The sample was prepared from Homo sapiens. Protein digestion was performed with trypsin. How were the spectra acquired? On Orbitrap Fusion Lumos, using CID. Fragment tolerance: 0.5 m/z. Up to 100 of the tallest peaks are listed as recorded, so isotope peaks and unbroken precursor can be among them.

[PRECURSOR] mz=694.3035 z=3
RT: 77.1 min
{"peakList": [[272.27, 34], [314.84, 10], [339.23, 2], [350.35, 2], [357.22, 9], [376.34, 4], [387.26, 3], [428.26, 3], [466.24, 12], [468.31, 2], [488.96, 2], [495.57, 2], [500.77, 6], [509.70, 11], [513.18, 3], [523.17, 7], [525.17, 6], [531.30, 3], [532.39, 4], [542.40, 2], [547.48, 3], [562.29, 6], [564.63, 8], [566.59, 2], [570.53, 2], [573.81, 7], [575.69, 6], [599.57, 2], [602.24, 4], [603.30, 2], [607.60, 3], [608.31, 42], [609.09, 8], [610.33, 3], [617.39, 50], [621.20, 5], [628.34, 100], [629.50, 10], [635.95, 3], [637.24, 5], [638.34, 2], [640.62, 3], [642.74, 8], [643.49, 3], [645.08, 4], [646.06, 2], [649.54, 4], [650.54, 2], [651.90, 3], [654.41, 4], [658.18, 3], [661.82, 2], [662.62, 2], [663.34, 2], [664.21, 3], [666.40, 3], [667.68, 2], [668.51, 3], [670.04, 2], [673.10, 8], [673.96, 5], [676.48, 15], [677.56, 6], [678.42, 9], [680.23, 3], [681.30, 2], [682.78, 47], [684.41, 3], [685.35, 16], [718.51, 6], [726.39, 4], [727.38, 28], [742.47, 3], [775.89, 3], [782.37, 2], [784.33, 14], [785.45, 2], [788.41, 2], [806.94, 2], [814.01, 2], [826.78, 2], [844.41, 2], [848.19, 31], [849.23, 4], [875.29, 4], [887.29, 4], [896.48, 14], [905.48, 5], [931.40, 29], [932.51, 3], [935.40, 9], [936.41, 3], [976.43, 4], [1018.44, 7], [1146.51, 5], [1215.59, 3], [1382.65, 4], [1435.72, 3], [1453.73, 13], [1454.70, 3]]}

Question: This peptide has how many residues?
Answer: It contains 16 residues.

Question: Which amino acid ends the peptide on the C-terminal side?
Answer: Arginine, symbol R.

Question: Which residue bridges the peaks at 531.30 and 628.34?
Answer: The gap amounts to 97.04; the matching residue is proline (P) at residue mass 97.05.

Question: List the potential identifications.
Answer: (tmt)-FDEYFSQSC(mmts)APGSDPR (99%)

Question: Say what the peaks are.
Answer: 272.27 [y2+], 314.84 [y6++], 387.26 [y3+], 466.24 [b5++], 468.31 [y9++], 509.70 [b6++], 531.30 [y5+], 532.39 [y10++], 575.69 [y11++], 608.31 [b8-H2O++], 617.39 [b8++], 628.34 [y6+], 629.50 [y6+ M+1], 682.78 [b9-H2O++], 727.38 [b10++], 784.33 [b4+], 785.45 [b4+ M+1], 848.19 [b13++ or y8+], 896.48 [b14-H2O++], 931.40 [b5+], 932.51 [b5+ M+1], 935.40 [y9+], 936.41 [y9+ M+1], 1018.44 [b6+], 1146.51 [b7+], 1215.59 [b8-H2O+], 1382.65 [b9+], 1453.73 [b10+], 1454.70 [b10+ M+1]

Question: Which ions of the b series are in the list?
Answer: b4, b5, b6, b7, b8, b9 and b10.